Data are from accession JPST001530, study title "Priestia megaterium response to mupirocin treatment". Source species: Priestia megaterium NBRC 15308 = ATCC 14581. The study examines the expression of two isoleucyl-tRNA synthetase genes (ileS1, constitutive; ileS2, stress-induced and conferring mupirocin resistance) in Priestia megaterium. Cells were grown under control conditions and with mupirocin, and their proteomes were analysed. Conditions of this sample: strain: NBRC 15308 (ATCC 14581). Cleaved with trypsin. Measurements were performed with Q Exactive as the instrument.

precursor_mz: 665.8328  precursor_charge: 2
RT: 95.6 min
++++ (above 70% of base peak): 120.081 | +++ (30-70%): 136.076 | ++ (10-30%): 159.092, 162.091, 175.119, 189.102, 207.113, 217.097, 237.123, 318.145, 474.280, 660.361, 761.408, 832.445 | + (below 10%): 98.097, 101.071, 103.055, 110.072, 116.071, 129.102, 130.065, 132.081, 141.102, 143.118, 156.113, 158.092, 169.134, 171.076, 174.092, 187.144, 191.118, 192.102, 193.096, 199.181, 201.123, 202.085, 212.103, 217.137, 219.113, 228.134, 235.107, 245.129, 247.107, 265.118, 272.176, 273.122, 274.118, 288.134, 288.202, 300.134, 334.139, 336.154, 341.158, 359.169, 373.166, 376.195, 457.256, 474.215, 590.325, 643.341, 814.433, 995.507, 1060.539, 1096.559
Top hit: FSTYATWWIR - almost certain, 99%
PTMs: none
Formula: C66H87N15O15
Precursor mass error: +0.3 ppm
Intensity explained: 72%
Cleavages seen: 8 of 9
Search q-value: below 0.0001
Taxon: Priestia megaterium
Residues whose order the peaks leave open: F1-S2
Matched peaks:
ion	m/z
F immonium	120.081
Y immonium	136.076
y1-NH3	158.092
W immonium	159.092
y1	175.119
a2	207.113
b2-H2O	217.097
b2	235.107
internal TY-CO	237.123
internal TY-H2O	247.107
internal TY	265.118
internal TW	288.134
y2	288.202
b3-H2O	318.145
b3	336.154
internal ATW-H2O	341.158
internal ATW	359.169
internal WW	373.166
y3-NH3	457.256
internal TWW	474.215
y3	474.280
y4	660.361
y5	761.408
y6-H2O	814.433
y6	832.445
y7	995.507
y8	1096.559